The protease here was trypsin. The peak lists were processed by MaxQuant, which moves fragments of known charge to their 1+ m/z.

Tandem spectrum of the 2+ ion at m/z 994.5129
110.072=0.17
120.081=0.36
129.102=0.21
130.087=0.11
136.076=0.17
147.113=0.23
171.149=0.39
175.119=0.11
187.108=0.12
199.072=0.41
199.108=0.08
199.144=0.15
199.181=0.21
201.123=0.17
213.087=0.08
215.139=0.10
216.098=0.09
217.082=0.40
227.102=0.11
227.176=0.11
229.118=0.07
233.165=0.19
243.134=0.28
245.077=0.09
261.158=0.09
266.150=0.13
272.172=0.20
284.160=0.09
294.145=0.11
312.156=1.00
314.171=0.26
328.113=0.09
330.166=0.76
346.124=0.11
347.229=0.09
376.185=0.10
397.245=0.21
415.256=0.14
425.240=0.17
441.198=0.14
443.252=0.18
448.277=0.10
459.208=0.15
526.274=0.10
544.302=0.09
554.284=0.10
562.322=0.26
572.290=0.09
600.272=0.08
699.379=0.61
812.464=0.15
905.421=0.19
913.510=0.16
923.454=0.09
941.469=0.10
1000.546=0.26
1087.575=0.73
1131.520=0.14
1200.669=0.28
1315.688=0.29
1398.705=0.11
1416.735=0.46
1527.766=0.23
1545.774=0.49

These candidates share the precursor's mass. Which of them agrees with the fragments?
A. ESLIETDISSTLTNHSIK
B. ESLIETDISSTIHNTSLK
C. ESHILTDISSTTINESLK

ESLIETDISSTIHNTSLK (B). Count of matched b and y ions: 15 for A, 17 for B and 4 for C.

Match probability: 0.99
Marked peaks:
imm H 110.072
y1-18 129.102
y1-17 130.087
y1 147.113
b2-18 199.072
int(LI-28) 199.181
int(SL) 201.123
int(TI) 215.139
int(NT) 216.098
b2 217.082
int(LI) 227.176
int(DI) 229.118
int(IE) 243.134
b3-18 312.156
int(ETD-18) 328.113
b3 330.166
int(ETD) 346.124
y3 347.229
a4 415.256
b4-18 425.240
b4 443.252
y4 448.277
int(IETD) 459.208
a5 544.302
b5-18 554.284
y5 562.322
b5 572.290
y6 699.379
y7 812.464
y8 913.510
y9 1000.546
y10 1087.575
y11 1200.669
y12 1315.688
y13 1416.735
y14-18 1527.766
y14 1545.774